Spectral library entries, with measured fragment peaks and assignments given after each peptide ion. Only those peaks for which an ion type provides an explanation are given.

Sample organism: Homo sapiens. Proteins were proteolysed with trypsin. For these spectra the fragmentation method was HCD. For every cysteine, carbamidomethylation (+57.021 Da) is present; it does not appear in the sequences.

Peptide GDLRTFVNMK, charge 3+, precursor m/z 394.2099
120.081,32 "imm(F)"
129.102,30 "y1-H2O"
130.086,19 "y1-NH3"
145.061,24 "a2"
147.113,40 "y1"
173.056,25 "b2"
214.118,11 "internal VN"
221.128,7 "internal TF-CO"
249.122,4 "internal TF"
260.142,5 "y2-H2O"
278.153,26 "y2"
375.169,13 "y3-NH3"
392.196,41 "y3"
442.237,12 "b4"
448.244,30 "y7++"
491.263,49 "y4"
495.779,4 "y8-H2O++"
496.273,6 "y8-NH3++"
504.786,100 "y8++"
518.308,15 "internal LRTF"
525.275,5 "b5-H2O"
543.286,4 "b5"
562.302,21 "y9++"
638.334,4 "y5"
662.360,6 "a6"
672.347,5 "b6-H2O"
690.358,25 "b6"
739.382,6 "y6"
Confidence: 0.99

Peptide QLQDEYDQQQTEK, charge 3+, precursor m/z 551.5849
129.102,14 "y1-H2O"
130.087,9 "y1-NH3"
136.076,100 "imm(Y)"
147.113,17 "y1"
214.155,3 "a2"
224.140,5 "b2-H2O"
225.124,12 "b2-NH3"
227.067,5 "internal DE-H2O"
242.150,6 "b2"
244.093,21 "internal QD"
245.077,15 "internal DE"
258.145,11 "y2-H2O"
276.155,5 "y2"
279.098,30 "internal YD"
352.200,4 "b3-H2O"
353.181,25 "b3-NH3"
355.126,5 "internal QDE-H2O"
370.209,11 "b3"
373.135,17 "internal QDE"
377.203,31 "y3"
408.143,3 "internal DEY"
467.225,12 "b4-H2O"
468.210,18 "b4-NH3"
485.236,10 "b4"
486.228,3 "internal QQQT"
487.252,6 "y4-H2O"
488.233,16 "y4-NH3"
505.262,23 "y4"
596.268,29 "b5-H2O"
614.279,49 "b5"
616.294,26 "y5-NH3"
633.324,30 "y5"
744.353,32 "y6-NH3"
759.328,9 "b6-H2O"
761.375,16 "y6"
777.343,5 "b6"
859.389,12 "y7-NH3"
874.366,5 "b7-H2O"
876.408,26 "y7"
Confidence: 0.99

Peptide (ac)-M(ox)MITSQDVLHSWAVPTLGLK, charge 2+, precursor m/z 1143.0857
101.071,5 "imm(Q)"
104.053,16 "imm(M)"
110.071,14 "imm(H)"
129.102,27 "y1-H2O"
130.086,11 "y1-NH3"
147.112,26 "y1"
169.133,10 "internal VP-CO"
181.097,9 "internal PT-H2O"
190.053,57 "b1"
197.129,9 "internal VP"
199.107,9 "internal PT"
257.094,11 "b2-CH4SO"
260.196,11 "y2"
317.218,28 "y3"
321.092,46 "b2"
346.178,12 "internal MIT"
370.176,8 "b3-CH4SO"
406.180,12 "a3"
430.302,15 "y4"
432.171,5 "internal TSQD"
434.174,25 "b3"
471.227,5 "b4-CH4SO"
482.298,5 "internal PTLGL"
535.224,14 "b4"
610.393,4 "y6-H2O"
628.402,100 "y6"
727.469,10 "y7"
798.499,5 "y8"
984.585,5 "y9"
1208.670,17 "y11"
1321.763,5 "y12"
Confidence: 0.95
Also possible: (ac)-MM(ox)ITSQDVLHSWAVPTLGLK, probability 0.05

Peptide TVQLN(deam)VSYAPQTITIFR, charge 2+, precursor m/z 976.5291
173.129,22 "a2"
175.119,9 "y1"
201.124,19 "b2"
228.135,7 "internal VQ"
242.150,10 "internal QL"
311.172,7 "b3-H2O"
322.188,24 "y2"
329.182,42 "b3"
357.177,40 "internal QLN(deam)"
424.258,5 "b4-H2O"
435.272,10 "y3"
442.269,9 "b4"
456.246,15 "internal VQLN(deam)"
536.320,59 "y4"
539.284,20 "b5-H2O"
557.294,23 "b5"
638.351,25 "b6-H2O"
649.407,7 "y5"
656.361,20 "b6"
725.383,9 "b7-H2O"
743.394,10 "b7"
888.447,12 "b8-H2O"
906.456,5 "b8"
959.484,21 "b9-H2O"
1046.601,100 "y9"
1209.664,41 "y10"
1296.697,70 "y11"
1395.770,13 "y12"
1510.786,12 "y13"
Confidence: 0.99

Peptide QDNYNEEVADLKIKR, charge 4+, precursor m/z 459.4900
136.076,52 "imm(Y)"
171.113,8 "internal VA"
175.119,58 "y1"
226.080,10 "b2-H2O"
227.068,8 "b2-NH3"
244.092,17 "b2"
329.242,84 "y5++"
340.126,9 "b3-H2O"
341.110,19 "b3-NH3"
358.135,39 "b3"
386.758,14 "y6++"
416.298,53 "y3"
422.275,100 "y7++"
471.812,85 "y8++"
504.178,16 "b4-NH3"
521.200,17 "b4"
527.322,33 "y9-H2O++"
536.332,13 "y9++"
544.396,31 "y4"
657.477,18 "y5"
747.264,11 "b6-NH3"
772.505,15 "y6"
843.543,35 "y7"
Confidence: 0.99